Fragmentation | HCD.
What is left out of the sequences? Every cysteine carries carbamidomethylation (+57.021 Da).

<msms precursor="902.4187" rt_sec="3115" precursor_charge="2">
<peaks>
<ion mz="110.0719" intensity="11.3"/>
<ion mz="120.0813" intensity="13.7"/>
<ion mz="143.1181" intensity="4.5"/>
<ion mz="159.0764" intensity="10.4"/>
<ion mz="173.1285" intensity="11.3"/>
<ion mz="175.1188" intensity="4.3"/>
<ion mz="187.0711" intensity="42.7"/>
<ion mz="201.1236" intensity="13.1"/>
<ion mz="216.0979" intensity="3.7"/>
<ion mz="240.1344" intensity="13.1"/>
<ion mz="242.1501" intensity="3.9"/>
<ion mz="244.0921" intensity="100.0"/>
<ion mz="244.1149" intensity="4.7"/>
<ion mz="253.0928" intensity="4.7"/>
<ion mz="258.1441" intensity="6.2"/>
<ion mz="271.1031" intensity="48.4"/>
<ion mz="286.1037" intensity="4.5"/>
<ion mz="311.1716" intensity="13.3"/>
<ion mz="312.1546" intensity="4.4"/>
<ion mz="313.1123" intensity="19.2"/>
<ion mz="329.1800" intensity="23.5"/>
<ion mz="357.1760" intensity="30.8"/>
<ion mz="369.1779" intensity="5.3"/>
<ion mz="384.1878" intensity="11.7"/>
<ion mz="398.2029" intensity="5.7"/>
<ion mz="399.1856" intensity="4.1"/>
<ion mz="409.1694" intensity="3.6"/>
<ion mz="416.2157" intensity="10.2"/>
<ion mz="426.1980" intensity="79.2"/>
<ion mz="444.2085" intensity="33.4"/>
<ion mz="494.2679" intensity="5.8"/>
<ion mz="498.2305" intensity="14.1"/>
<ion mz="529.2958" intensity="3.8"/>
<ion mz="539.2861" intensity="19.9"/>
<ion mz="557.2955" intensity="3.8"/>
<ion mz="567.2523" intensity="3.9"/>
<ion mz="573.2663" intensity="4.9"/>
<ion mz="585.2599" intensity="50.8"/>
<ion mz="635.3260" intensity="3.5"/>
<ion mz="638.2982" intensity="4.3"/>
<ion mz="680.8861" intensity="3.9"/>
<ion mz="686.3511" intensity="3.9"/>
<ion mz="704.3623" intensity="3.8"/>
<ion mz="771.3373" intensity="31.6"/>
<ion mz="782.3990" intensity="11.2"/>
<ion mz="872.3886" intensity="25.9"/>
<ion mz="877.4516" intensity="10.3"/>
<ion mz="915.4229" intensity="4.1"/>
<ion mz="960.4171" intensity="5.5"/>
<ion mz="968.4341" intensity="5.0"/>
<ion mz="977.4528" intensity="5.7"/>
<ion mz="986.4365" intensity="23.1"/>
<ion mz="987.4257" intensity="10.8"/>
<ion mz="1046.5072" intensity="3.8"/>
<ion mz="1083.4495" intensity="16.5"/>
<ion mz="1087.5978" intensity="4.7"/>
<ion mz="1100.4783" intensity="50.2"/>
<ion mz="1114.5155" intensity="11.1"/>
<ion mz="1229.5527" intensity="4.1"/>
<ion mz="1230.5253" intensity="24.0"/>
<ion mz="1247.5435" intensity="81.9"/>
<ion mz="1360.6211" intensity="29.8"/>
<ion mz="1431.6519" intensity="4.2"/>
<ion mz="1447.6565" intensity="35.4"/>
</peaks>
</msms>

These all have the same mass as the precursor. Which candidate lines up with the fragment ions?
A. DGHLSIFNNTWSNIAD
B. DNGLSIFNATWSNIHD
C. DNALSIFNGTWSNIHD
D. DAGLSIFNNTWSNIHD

D, that is, DAGLSIFNNTWSNIHD.

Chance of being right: 99%
Fragment ions:
  244.0921 b3
  1247.5435 y10
  426.1980 b5-H2O
  585.2599 y5
  1100.4783 y9
  271.1031 y2
  187.0711 b2
  1447.6565 y12
  444.2085 b5
  771.3373 y6
  357.1760 b4
  1360.6211 y11
  872.3886 y7
  1230.5253 y10-NH3
  329.1800 a4
  986.4365 y8
  539.2861 b6-H2O
  1083.4495 y9-NH3
  498.2305 y4
  120.0813 F immonium
  201.1236 LS internal
  240.1344 GLS-H2O internal
  384.1878 y3
  173.1285 LS-CO internal
  110.0719 H immonium
  159.0764 a2
  416.2157 a5
  258.1441 GLS internal
  253.0928 y2-H2O
  915.4229 b9-NH3
  242.1501 AGL internal
  686.3511 b7-H2O
  567.2523 y5-H2O
  704.3623 b7
  529.2958 a6
  557.2955 b6
  216.0979 a3